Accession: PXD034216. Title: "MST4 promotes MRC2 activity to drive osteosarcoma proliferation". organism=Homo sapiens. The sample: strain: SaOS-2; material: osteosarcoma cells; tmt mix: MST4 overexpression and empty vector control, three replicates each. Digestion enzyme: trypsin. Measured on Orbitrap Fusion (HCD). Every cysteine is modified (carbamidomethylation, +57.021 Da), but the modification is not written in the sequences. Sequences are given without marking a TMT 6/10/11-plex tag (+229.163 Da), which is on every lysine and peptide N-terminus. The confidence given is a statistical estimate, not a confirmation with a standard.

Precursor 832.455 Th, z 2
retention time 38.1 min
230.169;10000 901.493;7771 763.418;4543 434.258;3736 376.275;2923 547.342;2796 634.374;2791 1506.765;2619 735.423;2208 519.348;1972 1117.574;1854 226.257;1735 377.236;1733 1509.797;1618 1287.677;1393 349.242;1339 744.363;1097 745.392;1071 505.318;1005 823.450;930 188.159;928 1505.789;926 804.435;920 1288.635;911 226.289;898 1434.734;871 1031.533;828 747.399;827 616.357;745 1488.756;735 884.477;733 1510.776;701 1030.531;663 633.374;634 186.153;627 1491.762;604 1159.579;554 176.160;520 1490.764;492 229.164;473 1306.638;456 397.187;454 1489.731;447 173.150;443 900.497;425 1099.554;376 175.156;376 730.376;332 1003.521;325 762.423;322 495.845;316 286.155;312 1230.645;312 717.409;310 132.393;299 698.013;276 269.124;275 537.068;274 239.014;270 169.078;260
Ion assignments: {"cleaved tag": 230.169, "internal PGN": 269.124, "a1": 349.242, "y1": 376.275, "b1": 377.236, "b2": 434.258, "y2": 505.318, "a3": 519.348, "b3": 547.342, "b4-H2O": 616.357, "y3": 633.374, "b4": 634.374, "a5": 735.423, "b5": 763.418, "y5": 804.435, "parent-H2O^2+": 823.450, "y6-NH3": 884.477, "y6": 901.493, "y7": 1030.531, "b8": 1031.533, "y8-H2O": 1099.554, "y8": 1117.574, "b9": 1159.579, "y9": 1230.645, "y10": 1287.677, "b10": 1288.635}
Putative peptide: FGISEPGNQEK - 99%
Modified residues: only the fixed ones
Molecular formula: C68[13C]8H120N16[15N]2O23
Matched intensity: 70%
Precursor neutral mass: 1662.895 Da
Stretches of unproven order: G7-N8